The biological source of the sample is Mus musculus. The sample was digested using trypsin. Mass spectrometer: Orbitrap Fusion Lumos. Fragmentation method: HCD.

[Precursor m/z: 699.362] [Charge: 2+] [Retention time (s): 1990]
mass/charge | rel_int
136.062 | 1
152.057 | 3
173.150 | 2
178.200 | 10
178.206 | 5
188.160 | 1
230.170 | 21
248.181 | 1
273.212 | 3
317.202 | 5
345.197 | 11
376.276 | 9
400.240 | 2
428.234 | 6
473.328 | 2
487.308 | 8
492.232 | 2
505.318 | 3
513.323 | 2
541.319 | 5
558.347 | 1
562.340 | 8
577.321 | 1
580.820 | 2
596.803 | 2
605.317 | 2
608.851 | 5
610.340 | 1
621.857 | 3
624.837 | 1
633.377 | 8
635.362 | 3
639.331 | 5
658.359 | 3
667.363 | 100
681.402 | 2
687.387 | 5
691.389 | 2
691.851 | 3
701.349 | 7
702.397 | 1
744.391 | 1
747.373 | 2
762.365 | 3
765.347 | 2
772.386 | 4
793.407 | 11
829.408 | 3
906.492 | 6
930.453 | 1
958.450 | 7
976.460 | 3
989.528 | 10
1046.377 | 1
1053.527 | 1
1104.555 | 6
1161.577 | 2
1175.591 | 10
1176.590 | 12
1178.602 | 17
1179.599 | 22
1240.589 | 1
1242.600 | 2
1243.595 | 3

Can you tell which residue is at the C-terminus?
It is lysine (K).

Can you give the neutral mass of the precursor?
Evaluating 2 × (m/z − 1.00728) gives 1396.709 Da.

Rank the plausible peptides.
[TMT6plex]-DM[Oxidation]IC[Carbamidomethyl]AGEK[TMT6plex] - 99%

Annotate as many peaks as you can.
230.170 = whole tag; 317.202 = a1+; 345.197 = b1+; 376.276 = y1+; 428.234 = b2-CH4SO+; 487.308 = y2-H2O+; 492.232 = b2+; 505.318 = y2+; 541.319 = b3-CH4SO+; 562.340 = y3+; 577.321 = a3+; 605.317 = b3+; 633.377 = y4+; 667.363 = precursor-CH4SO++; 701.349 = b4-CH4SO+; 765.347 = b4+; 772.386 = b5-CH4SO+; 793.407 = y5+; 829.408 = b6-CH4SO+; 906.492 = y6+; 958.450 = b7-CH4SO+; 989.528 = y7-CH4SO+; 1053.527 = y7+

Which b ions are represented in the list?
b1, b2, b3 and b4.